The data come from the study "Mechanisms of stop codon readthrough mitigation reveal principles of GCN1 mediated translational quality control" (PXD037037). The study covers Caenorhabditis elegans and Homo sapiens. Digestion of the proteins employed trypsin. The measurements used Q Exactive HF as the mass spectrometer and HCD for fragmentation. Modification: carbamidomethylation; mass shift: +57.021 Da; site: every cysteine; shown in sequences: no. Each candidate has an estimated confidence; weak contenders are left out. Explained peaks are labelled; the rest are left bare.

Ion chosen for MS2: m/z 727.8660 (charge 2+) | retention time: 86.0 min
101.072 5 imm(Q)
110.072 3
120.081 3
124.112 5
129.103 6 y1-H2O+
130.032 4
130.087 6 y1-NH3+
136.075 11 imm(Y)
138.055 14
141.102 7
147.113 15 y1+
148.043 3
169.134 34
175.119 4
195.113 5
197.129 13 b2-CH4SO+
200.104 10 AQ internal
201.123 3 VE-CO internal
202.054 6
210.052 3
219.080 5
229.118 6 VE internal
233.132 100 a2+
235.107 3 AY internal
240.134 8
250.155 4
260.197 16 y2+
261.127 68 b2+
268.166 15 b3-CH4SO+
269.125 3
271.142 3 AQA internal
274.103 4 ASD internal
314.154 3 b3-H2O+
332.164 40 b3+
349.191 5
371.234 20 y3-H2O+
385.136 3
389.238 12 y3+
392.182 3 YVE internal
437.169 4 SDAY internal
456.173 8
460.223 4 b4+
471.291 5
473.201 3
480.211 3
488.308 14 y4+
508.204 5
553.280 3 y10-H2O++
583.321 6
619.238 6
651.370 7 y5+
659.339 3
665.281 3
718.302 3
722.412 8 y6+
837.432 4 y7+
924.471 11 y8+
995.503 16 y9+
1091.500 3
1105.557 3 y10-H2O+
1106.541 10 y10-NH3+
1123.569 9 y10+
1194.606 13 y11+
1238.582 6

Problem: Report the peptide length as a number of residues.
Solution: Number of residues: 13.

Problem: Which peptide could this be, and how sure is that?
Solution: M[+15.9949]LAQASDAYVELK
ID confidence: 99%
Alternatives: none

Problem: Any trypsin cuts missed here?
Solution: The peptide contains none.

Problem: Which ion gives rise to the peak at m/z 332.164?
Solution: m/z 332.164 is assigned as b3+, that is, the first 3 residues (MLA), charge 1+.